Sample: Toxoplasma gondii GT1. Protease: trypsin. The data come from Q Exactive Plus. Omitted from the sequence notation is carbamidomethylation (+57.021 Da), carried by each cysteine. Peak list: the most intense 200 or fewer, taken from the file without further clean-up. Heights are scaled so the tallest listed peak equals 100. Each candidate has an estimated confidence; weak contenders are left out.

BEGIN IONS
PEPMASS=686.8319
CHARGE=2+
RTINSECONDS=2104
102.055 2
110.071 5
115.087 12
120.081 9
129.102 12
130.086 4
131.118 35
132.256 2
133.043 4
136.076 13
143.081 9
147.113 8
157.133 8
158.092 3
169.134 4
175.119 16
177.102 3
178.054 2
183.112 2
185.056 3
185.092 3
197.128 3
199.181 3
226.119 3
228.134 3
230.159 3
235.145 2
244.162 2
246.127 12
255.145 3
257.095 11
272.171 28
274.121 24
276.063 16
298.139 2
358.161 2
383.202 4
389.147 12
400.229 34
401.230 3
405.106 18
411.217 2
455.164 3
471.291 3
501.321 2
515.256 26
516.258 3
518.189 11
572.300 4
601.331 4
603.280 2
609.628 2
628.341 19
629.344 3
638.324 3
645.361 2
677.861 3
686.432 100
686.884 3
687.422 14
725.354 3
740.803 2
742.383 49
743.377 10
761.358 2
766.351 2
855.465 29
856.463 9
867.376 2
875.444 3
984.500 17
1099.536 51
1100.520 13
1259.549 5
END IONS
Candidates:
1) LCDELNIDQPR - very strong, 99%
Modifications: only the fixed ones; Elemental formula: C56H93N17O21S; Calculated mass: 1371.6453 Da; Error: +2.9 ppm; Matched intensity: 54%; Bond coverage: 9 of 10; Protein match: Carbamoylphosphate synthetase (TGGT1_215260, S7UPU1); Location: 1248-1258; Species: Toxoplasma gondii; Precursor neutral mass: 1371.649 Da
Labelled peaks: 1099.536 -> y9 | 742.383 -> y6 | 400.229 -> y3 | 855.465 -> y7 | 272.171 -> y2 | 515.256 -> y4 | 274.121 -> b2 | 628.341 -> y5 | 405.106 -> CDE internal | 984.500 -> y8 | 276.063 -> CD internal | 175.119 -> y1 | 246.127 -> a2 | 389.147 -> b3 | 518.189 -> b4 | 856.463 -> y7 iso1 | 383.202 -> y3-NH3 | 133.043 -> immonium C(cam) | 226.119 -> QP internal | 725.354 -> y6-NH3 | 255.145 -> y2-NH3 | 228.134 -> LN internal | 401.230 -> y3 iso1 | 629.344 -> y5 iso1 | 158.092 -> y1-NH3 | 516.258 -> y4 iso1 | 358.161 -> DEL internal | 102.055 -> immonium E